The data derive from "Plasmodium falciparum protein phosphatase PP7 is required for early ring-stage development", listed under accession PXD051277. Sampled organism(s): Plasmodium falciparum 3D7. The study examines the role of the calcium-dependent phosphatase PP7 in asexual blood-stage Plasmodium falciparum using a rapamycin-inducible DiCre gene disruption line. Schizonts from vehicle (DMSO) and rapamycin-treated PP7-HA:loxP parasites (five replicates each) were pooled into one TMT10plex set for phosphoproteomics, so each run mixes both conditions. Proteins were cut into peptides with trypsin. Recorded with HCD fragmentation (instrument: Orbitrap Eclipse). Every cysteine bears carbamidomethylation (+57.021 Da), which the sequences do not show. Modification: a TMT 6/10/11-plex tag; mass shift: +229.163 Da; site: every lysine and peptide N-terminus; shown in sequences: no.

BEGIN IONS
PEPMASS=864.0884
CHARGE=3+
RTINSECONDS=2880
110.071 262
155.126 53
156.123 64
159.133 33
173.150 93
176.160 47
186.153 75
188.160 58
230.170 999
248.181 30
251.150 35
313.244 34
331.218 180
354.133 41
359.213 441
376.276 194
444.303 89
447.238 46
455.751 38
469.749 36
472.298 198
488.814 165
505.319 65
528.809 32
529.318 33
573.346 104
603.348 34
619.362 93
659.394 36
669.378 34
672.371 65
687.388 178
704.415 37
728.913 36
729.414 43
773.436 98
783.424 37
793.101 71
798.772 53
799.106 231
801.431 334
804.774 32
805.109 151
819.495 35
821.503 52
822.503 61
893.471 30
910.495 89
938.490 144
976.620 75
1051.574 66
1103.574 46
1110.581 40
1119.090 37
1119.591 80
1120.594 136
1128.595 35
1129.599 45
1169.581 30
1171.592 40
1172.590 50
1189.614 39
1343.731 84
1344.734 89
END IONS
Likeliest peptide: EITNNHLS[+79.9663]S[+79.9663]NDKNEK 99%
PTMs: phosphorylation on S8 and phosphorylation on S9
Precursor mass error: -0.5 ppm
Intensity explained: 65%
Protein match: Regulator of chromosome condensation-PP1-interacting protein (PF3D7_0919900, Q8I2V4)
Protein's organism: Plasmodium falciparum
Precursor neutral mass: 2589.243 Da
Stretches of unproven order: N10-D11
Peak labels: 110.07 [immonium H], 230.17 [cleaved tag], 251.15 [int HL], 331.22 [a1], 359.21 [b1], 376.28 [y1], 444.30 [a2], 469.75 [b6++], 472.30 [b2], 488.81 [y4++], 505.32 [y2], 573.35 [b3], 603.35 [y6++], 619.36 [y3], 659.39 [a4], 669.38 [b4-H2O], 687.39 [b4], 773.44 [a5], 783.42 [b5-H2O], 801.43 [b5], 910.50 [a6], 938.49 [b6], 976.62 [y4], 1051.57 [b7], 1120.59 [b8-H3PO4]